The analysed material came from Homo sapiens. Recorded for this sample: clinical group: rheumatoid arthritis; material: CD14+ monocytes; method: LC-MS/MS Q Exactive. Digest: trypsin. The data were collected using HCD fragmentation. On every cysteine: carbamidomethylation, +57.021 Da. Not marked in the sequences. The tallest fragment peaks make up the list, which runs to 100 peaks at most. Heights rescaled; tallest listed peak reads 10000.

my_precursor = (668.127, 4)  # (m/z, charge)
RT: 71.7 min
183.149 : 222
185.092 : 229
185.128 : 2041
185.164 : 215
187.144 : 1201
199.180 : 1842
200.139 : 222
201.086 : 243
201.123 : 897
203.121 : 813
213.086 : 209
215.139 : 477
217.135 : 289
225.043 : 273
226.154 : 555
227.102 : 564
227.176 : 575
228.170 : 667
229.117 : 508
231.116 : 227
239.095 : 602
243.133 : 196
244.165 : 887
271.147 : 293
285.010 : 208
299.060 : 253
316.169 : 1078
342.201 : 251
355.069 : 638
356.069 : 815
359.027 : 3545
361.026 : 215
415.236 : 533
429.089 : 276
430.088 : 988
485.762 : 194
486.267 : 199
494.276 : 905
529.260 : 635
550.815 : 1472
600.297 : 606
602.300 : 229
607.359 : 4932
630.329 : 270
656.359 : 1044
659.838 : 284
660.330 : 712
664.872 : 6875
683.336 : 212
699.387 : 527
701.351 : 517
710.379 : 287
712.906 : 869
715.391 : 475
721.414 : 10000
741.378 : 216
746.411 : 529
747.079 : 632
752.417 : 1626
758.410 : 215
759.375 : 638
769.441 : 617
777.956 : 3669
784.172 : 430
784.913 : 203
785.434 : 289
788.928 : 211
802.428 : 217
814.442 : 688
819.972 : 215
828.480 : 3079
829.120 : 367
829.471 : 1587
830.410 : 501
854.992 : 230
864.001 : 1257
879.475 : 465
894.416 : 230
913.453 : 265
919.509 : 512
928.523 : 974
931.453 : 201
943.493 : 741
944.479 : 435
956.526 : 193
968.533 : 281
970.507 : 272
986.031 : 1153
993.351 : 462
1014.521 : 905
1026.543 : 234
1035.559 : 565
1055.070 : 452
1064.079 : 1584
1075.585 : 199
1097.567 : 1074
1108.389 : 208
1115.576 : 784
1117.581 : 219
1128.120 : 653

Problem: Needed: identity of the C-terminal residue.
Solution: That is arginine (R).

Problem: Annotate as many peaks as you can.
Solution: 602.30 = y5, 758.41 = y6, 494.28 = y8^2, 550.82 = y9^2, 607.36 = y10^2, 664.87 = y11^2, 721.41 = y12^2, 777.96 = y13^2, 828.48 = y14^2, 864.00 = y15^2, 928.52 = y16^2, 986.03 = y17^2, 1035.56 = y18^2, 1064.08 = y19^2, 1128.12 = y20^2, 752.42 = y20^3, 829.12 = y22^3, 185.13 = b2, 316.17 = b3, 415.24 = b4, 814.44 = b8, 943.49 = b9, 1014.52 = b10, 1115.58 = b11, 785.43 = b15^2, 741.38 = y6-NH3, 970.51 = y8-NH3, 485.76 = y8-NH3^2, 656.36 = y11-NH3^2, 712.91 = y12-NH3^2, 769.44 = y13-NH3^2, 819.97 = y14-NH3^2, 854.99 = y15-H2O^2, 919.51 = y16-H2O^2, 1055.07 = y19-H2O^2, 1097.57 = b11-H2O, 187.14 = internal TI-CO, 199.18 = internal II-CO, 201.09 = internal EA, 201.12 = internal ID-CO, 203.12 = internal MV-CO, 215.14 = internal TI, 227.18 = internal II, 228.17 = internal VK, 229.12 = internal ID, 231.12 = internal MV, 342.20 = internal IID, 486.27 = y8-NH3^2+i

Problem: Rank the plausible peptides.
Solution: AIMVKGVDEATIIDILTKRNNAQR, 99%

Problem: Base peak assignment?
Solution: m/z 721.414 corresponds to y12^2, i.e. the last 12 residues (IDILTKRNNAQR), charge 2+.

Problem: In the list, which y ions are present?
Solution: y5, y6, y8, y9, y10, y11, y12, y13, y14, y15, y16, y17, y18, y19, y20 and y22.

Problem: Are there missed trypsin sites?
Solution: The sequence shows 3: after K5, K18 and R19.